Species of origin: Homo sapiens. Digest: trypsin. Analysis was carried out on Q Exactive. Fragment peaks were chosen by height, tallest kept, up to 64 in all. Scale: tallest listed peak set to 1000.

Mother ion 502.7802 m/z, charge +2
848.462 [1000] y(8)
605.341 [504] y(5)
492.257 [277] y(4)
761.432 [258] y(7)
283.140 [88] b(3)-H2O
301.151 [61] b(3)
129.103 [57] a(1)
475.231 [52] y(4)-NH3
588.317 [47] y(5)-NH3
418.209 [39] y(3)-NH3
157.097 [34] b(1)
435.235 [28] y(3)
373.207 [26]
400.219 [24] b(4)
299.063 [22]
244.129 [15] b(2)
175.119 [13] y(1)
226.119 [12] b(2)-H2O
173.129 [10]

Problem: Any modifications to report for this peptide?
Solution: Yes, report carbamylation on the N-terminus.

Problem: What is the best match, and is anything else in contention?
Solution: (carb)-ISGVIGPYR
Estimated confidence: 0.90

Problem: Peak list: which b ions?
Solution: b1, b2, b3 and b4.

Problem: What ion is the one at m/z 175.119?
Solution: The peak at m/z 175.119 is y(1): the last residue (R), charge 1+.

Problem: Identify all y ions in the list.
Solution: y1, y3, y4, y5, y7 and y8.

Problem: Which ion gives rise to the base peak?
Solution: Identity of m/z 848.462: y(8) - the last 8 residues (SGVIGPYR), charge 1+.